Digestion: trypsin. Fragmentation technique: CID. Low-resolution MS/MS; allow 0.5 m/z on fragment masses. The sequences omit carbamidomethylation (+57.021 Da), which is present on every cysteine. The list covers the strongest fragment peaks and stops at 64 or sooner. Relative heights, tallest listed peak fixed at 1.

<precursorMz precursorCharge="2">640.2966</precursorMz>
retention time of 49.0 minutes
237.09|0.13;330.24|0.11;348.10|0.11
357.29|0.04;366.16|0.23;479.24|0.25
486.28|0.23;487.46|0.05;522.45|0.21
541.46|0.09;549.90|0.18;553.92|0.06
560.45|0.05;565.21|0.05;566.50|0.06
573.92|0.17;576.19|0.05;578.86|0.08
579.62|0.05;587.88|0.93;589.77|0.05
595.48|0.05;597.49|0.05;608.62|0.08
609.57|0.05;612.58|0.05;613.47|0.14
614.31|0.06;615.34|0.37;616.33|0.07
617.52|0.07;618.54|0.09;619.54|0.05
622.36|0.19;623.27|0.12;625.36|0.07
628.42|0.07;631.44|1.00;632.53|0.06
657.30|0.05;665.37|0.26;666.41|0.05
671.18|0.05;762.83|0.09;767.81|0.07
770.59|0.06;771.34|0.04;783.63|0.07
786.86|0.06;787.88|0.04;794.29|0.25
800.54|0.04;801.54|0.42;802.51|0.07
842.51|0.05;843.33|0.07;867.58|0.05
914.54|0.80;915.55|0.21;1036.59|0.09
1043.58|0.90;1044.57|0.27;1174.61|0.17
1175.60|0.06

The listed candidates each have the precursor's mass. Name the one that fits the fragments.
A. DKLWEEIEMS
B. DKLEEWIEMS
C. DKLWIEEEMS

Answer: B (DKLEEWIEMS).

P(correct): 99%
Fragment matches: 631.44 (parent-H2O++); 587.88 (b9++); 1043.58 (b8); 914.54 (b7); 801.54 (b6); 615.34 (b5); 1044.57 (b8 13C); 665.37 (y5); 794.29 (y6); 479.24 (y4); 486.28 (b4); 366.16 (y3); 915.55 (b7 13C); 522.45 (b8++); 1174.61 (b9); 573.92 (y9-H2O++); 237.09 (y2); 348.10 (y3-H2O); 1036.59 (y8); 802.51 (b6 13C); 616.33 (b5 13C); 1175.60 (b9 13C); 666.41 (y5 13C); 487.46 (b4 13C); 357.29 (b3)